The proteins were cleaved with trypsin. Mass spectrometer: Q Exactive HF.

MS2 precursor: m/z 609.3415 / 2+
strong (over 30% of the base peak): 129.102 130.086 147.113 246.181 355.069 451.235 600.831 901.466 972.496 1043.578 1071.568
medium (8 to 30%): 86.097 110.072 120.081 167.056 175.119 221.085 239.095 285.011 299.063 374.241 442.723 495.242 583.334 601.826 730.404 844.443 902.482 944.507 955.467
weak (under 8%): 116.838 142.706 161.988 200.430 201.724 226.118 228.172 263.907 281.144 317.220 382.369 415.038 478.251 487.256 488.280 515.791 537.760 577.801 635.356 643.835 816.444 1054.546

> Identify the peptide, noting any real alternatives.
RINAQFNGAVK
Posterior probability: 99%

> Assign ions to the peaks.
immonium L/I at 86.10 | immonium F at 120.08 | y1-H2O at 129.10 | y1-NH3 at 130.09 | y1 at 147.11 | y2-H2O at 228.17 | y2 at 246.18 | y3 at 317.22 | y4 at 374.24 | b8-NH3²⁺ at 442.72 | b8²⁺ at 451.24 | y5 at 488.28 | b5 at 583.33 | parent-NH3²⁺ at 600.83 | y6 at 635.36 | b6 at 730.40 | a7 at 816.44 | b7 at 844.44 | b8 at 901.47 | a9 at 944.51 | b9-NH3 at 955.47 | b9 at 972.50 | a10 at 1043.58 | b10-NH3 at 1054.55 | b10 at 1071.57

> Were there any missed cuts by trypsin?
Yes, 1: after R1.

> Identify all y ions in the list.
y1, y2, y3, y4, y5 and y6.

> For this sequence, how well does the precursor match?
Using the theoretical m/z of 609.3411, one obtains an error of +0.7 ppm.